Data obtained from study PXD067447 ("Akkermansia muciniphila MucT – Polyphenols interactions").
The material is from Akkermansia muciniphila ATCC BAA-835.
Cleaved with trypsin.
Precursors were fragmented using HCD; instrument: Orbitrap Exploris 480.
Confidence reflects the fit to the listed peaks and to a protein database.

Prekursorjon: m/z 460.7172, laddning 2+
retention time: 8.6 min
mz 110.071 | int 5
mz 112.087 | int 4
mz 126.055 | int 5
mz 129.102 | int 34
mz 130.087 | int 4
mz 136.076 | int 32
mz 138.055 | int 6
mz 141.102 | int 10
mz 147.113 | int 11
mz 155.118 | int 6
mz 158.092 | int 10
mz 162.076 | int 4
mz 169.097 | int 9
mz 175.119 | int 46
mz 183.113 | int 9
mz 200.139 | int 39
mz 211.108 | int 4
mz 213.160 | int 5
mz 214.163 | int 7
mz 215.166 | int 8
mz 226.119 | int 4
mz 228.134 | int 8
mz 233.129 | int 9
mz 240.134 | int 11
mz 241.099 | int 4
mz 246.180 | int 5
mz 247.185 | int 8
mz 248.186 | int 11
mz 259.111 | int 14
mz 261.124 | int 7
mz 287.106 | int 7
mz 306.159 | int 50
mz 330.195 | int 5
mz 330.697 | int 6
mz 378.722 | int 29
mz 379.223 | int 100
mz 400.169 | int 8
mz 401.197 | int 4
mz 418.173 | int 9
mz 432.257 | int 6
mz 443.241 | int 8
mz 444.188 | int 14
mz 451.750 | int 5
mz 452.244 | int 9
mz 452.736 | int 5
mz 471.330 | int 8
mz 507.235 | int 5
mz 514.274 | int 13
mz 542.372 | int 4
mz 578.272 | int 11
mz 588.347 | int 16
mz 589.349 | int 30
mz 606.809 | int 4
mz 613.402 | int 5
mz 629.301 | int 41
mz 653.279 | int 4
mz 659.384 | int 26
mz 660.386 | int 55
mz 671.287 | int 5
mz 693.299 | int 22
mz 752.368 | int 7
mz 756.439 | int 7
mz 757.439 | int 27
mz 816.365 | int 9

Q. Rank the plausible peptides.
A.
* NLDANAM(ox)R 99%

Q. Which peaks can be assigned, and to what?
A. 112.087 R-17 immonium | 158.092 y1-17 | 175.119 y1 | 200.139 a2 | 211.108 b2-17 | 228.134 b2 | 507.235 y4 | 514.274 y5-64 | 578.272 y5 | 629.301 y6-64 | 693.299 y6
Looks chimeric with: YPAGVKER, charge 2, m/z 460.25; its peaks: 261.124 b2 | 432.257 y3 | 588.347 y5 | 659.384 y6 | 756.439 y7